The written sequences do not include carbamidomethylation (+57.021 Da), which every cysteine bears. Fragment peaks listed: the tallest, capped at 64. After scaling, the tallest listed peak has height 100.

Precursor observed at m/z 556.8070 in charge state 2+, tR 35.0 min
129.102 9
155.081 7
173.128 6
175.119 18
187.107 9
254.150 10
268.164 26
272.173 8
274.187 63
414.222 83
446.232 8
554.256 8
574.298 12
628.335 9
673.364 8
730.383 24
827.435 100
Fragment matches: 827.435 -> y8, 414.222 -> y8++, 274.187 -> y2, 268.164 -> b3-H2O, 730.383 -> y7, 175.119 -> y1, 574.298 -> y5, 254.150 -> int(VPG), 187.107 -> b2, 554.256 -> int(PGVQGD), 673.364 -> y6, 446.232 -> y4, 155.081 -> int(PG)
Top candidate: VSVPGVQGDVR, probability 99%
Chemical formula: C47H81N15O16; Calculated mass: 1111.5986 Da; Matched intensity: 92%; Backbone bonds with an ion: 8 of 10; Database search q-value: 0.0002; Observed mass: 1111.599 Da

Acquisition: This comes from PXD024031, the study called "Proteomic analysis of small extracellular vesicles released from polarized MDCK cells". organism=Canis lupus familiaris. Cleaved with trypsin. The spectra were recorded on Q Exactive.